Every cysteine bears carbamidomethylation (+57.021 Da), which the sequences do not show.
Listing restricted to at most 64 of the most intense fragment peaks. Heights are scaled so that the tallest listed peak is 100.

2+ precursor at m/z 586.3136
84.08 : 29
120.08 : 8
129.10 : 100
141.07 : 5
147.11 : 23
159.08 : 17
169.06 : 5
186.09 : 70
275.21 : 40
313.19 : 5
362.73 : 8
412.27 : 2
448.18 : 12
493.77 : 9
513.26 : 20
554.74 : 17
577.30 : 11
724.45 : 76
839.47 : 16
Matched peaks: y1 147.11 | y2 275.21 | y3 412.27 | y6 724.45 | y6(2+) 362.73 | y7 839.47 | y8(2+) 493.77 | b2 186.09 | b4 448.18 | b9(2+) 513.26 | y1-H2O 129.10 | b2-NH3 169.06 | internal PSK 313.19 | K-NH3 immonium 84.08 | F immonium 120.08
Call: ANFDPSKHKK
ID confidence: almost certain
Lower-ranked matches: none
Formula: C52H82N16O15
Matched intensity: 89%
Cleavages seen: 6 of 9
From protein: tRNA uridine(34) hydroxylase (trhO, Q88M17)
Species: Pseudomonas putida
Measured neutral mass: 1170.613 Da

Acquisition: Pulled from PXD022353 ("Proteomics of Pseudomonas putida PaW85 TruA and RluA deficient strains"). Species: Pseudomonas putida KT2440. Conditions of this sample: strain: PaW85 (KT2440 isogenic); material: whole cells; genotype: rluA deletion; medium: M9 glucose + casamino acids; time: mid-log phase. The digest was prepared with trypsin. Mass spectrometer: LTQ Orbitrap XL.